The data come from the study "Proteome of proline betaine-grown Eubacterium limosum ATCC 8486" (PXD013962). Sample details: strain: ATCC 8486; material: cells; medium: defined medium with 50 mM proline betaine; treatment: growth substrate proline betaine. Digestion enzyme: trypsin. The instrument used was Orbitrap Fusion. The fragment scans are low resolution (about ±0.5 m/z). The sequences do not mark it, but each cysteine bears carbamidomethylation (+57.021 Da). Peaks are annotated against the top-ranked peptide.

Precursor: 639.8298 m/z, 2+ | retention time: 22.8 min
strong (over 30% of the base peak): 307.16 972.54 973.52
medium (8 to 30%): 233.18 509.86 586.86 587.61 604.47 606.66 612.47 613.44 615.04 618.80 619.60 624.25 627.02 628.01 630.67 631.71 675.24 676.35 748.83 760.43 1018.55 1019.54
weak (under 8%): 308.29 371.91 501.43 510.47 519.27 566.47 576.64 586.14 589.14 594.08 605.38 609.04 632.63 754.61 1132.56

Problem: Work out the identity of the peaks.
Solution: y2 +CK 307.16 | y4 +PD 519.27 | y5 +R 675.24 | y8 +ETI 1018.55 | y8 2+ 509.86 | y9 2+ +L 566.47 | b5 604.47 | b6 +R 760.43 | b8 +PD 972.54 | b9 +C 1132.56 | a2 233.18 | parent-H2O 2+ 630.67 | b5 M+1 605.38 | b8 M+1 973.52 | y8 M+1 1019.54

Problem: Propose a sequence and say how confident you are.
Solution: {"FLETIRPDCK": "confident"}